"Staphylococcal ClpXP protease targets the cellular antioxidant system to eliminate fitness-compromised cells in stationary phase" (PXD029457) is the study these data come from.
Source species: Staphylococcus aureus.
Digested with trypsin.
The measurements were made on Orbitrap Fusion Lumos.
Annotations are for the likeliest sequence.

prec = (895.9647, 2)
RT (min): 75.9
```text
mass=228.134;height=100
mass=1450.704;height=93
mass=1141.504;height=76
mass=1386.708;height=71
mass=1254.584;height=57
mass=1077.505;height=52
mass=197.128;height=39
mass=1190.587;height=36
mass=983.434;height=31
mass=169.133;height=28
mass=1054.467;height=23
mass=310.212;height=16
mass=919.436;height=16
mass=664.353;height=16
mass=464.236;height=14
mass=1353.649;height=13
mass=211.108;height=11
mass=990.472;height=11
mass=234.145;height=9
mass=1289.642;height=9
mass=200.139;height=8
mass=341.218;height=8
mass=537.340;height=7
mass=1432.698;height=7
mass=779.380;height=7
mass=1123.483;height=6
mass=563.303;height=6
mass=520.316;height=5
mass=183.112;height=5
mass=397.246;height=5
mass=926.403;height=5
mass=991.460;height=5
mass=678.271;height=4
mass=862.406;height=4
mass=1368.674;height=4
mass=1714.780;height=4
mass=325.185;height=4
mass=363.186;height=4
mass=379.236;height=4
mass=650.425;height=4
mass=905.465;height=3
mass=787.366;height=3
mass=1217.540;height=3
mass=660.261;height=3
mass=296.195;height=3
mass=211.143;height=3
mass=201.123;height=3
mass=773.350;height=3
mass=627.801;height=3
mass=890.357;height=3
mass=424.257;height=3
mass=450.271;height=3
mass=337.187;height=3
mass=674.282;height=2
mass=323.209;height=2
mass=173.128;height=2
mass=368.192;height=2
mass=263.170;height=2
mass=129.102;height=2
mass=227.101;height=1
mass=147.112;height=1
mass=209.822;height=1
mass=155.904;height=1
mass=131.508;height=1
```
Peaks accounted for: {"228.134": "b2", "1450.704": "y14", "1141.504": "y11", "1386.708": "y14-CH4SO", "1254.584": "y12", "1077.505": "y11-CH4SO", "197.128": "int. PV", "1190.587": "y12-CH4SO", "983.434": "y9", "169.133": "int. PV-CO", "1054.467": "y10", "310.212": "int. IPV", "919.436": "y9-CH4SO", "664.353": "y6", "464.236": "y4", "1353.649": "y13", "211.108": "b2-NH3", "990.472": "y10-CH4SO", "234.145": "y2", "200.139": "a2", "341.218": "b3", "537.340": "b5", "1432.698": "y14-H2O", "779.380": "y7", "1123.483": "y11-H2O", "563.303": "y5", "520.316": "b5-NH3", "183.112": "int. IS-H2O", "397.246": "int. PVIS", "926.403": "y8", "325.185": "int. NIP", "363.186": "y3", "650.425": "b6", "211.143": "int. IP", "201.123": "int. IS", "627.801": "y12^2+", "424.257": "int. NIPV", "323.209": "b3-H2O", "173.128": "int. IS-CO", "129.102": "y1-H2O", "147.112": "y1"}
Proposed sequence: LNIPVISAGM(ox)DTVTESK (prob. 0.99)
Mods: oxidation on M10 | Chemical formula: C76H131N19O28S | Error: +0.9 ppm | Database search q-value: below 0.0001 | From protein: Inosine-5'-monophosphate dehydrogenase (guaB, P65169) | Residues: 42-58 | Neutral mass: 1789.915 Da | Order not shown by the fragments: L1-N2